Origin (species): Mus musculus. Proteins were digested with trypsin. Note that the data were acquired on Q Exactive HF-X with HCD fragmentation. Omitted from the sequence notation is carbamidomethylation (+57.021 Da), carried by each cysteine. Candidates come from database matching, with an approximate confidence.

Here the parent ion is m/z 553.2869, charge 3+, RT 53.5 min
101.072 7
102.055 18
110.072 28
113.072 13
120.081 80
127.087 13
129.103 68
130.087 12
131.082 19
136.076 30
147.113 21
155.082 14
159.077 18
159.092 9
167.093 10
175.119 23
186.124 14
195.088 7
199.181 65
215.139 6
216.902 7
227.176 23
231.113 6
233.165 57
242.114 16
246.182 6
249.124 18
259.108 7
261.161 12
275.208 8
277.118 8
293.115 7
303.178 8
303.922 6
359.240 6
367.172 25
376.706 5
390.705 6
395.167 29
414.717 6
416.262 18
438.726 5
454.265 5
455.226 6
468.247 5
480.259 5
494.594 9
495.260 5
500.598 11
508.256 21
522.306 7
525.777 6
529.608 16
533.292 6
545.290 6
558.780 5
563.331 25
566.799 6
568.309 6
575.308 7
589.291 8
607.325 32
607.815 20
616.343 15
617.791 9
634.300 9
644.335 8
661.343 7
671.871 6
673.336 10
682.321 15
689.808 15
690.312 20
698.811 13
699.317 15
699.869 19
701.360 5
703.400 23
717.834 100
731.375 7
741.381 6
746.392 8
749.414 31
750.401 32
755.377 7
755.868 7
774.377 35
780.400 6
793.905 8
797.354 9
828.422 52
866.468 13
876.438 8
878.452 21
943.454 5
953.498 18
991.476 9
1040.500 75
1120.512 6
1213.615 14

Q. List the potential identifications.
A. ASTGKPTHEWFLQR
ID confidence: 99%

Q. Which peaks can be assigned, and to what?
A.
imm Q: 101.072
imm E: 102.055
imm H: 110.072
imm F: 120.081
a2: 131.082
b2: 159.077
imm W: 159.092
y1: 175.119
b3-H2O: 242.114
y2: 303.178
b8²⁺: 390.705
y3: 416.262
b9²⁺: 455.226
y12³⁺: 500.598
y7²⁺: 508.256
y13³⁺: 529.608
y8²⁺: 558.780
y4: 563.331
y11²⁺: 699.869
y12-H2O²⁺: 741.381
y5: 749.414
b8: 780.400
y13²⁺: 793.905
y6: 878.452
y9: 1213.615
Likely co-fragmented peptide: GPSYGLSAEVK [z=2] - y1 147.113, b2 155.082, y2 246.182, y5 533.292, y7 703.400, y8 866.468, y9 953.498